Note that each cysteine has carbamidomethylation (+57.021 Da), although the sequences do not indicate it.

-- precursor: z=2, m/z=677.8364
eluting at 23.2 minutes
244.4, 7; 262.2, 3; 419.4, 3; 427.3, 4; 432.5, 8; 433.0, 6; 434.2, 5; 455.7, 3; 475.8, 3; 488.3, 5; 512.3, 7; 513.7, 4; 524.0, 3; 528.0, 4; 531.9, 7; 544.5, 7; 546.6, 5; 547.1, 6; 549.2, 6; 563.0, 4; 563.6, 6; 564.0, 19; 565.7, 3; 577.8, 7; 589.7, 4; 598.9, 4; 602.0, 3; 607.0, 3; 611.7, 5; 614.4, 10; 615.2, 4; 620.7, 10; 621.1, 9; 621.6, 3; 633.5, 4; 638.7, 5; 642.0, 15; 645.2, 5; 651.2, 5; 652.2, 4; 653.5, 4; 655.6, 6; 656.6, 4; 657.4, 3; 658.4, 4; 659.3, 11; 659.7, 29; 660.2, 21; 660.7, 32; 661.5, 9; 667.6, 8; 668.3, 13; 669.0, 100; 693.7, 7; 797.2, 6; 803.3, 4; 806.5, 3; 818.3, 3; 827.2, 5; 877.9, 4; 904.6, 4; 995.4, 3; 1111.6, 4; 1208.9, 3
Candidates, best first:
- EAEDLERPNGPK - 99%
Modifications: none | Molecular formula: C56H91N17O22 | Error: +4.3 ppm | Intensity explained: 28% | Cleavages seen: 3 of 11
Matched peaks: {"244.4": "y2", "512.3": "y5", "668.3": "y6", "1111.6": "b10", "659.3": "a6", "669.0": "precursor-H2O(2+)"}

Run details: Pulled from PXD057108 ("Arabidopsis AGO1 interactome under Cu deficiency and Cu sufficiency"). The sample analysed here came from Arabidopsis thaliana. Recorded for this sample: strain: Col-0; material: seedlings; time: 12 days growth; extract: Strep-Tactin affinity purification of TST-AGO1 complexes. Proteolytic enzyme: trypsin. Spectra from Orbitrap Fusion, fragmentation method CID. Fragment tolerance: 0.5 m/z.